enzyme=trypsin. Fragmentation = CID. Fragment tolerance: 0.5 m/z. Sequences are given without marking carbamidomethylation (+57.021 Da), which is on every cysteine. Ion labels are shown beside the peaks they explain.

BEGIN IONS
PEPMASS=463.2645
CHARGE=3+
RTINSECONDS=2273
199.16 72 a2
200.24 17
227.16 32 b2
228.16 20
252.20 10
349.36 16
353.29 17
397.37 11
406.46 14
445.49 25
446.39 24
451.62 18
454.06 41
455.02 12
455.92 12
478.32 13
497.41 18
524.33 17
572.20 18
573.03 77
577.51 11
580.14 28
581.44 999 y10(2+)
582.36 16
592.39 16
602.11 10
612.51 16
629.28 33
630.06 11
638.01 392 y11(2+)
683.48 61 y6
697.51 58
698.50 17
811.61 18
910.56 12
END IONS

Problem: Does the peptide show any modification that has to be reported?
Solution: Affirmative: a heavy SILAC label on K12.

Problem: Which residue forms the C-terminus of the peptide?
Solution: The residue is lysine (K).

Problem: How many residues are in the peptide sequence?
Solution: 12 amino acid residues.

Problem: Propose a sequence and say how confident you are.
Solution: IINHVQADQITK(+8.01)
Estimated probability: 0.99